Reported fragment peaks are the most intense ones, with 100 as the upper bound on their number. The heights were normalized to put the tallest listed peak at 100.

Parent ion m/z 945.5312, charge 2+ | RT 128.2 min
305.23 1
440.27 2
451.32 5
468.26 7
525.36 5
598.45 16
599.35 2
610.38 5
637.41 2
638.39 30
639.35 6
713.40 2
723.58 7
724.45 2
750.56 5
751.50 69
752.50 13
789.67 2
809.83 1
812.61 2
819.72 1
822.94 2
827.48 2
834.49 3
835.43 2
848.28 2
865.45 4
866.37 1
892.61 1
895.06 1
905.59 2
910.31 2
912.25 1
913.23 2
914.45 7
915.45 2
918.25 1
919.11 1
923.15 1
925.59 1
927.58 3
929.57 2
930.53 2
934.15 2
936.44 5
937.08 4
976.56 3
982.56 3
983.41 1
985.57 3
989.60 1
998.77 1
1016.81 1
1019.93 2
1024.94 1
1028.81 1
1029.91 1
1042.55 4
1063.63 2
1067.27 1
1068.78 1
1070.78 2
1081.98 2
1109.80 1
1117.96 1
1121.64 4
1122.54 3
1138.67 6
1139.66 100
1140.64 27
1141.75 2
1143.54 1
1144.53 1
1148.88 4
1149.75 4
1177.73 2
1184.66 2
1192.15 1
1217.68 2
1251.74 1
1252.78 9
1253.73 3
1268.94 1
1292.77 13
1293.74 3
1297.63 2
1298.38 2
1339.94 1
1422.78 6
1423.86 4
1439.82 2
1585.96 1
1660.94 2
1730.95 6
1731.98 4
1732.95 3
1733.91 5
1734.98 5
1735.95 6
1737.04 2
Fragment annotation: y1 = 451.32, y2 = 598.45, y3 = 713.40, y4 = 827.48, y5 = 914.45, y6 = 985.57, y7 = 1042.55, y8 = 1139.66, y9 = 1252.78, b1 = 468.26, b2 = 525.36, b3 = 638.39, b4 = 751.50, b7 = 976.56, b9 = 1177.73, b10 = 1292.77, b11 = 1439.82, y8-H2O = 1121.64, a1 = 440.27, a3 = 610.38, a4 = 723.58, y2 M+1 = 599.35, b3 M+1 = 639.35, b4 M+1 = 752.50, y5 M+1 = 915.45, y8 M+1 = 1140.64, y9 M+1 = 1253.73, b10 M+1 = 1293.74
Rank 1: (tmtpro)-YGLIPGASNDFK(tmtpro)
Certainty: 99%
Chemical formula: C75[13C]14H138N16[15N]4O24
Precursor mass error: -3.5 ppm
Matched intensity: 69%
Bonds covered: 11 of 11
Organism: Homo sapiens
Precursor neutral mass: 1889.048 Da

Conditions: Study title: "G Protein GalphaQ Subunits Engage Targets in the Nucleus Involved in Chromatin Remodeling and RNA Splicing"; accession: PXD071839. The sample comes from Homo sapiens. Conditions of this sample: strain: HEK293A; material: cells; extract: streptavidin pulldown of biotinylated proteins; multiplexed conditions: Galphaq(Q209L)-TurboID, Galphaq(wild type)-TurboID, TurboID-CaaX control. The protein sample was treated with trypsin for digestion. Fragmentation by CID; spectra measured on Orbitrap Fusion. MS2 resolution: low (0.5 m/z tolerance).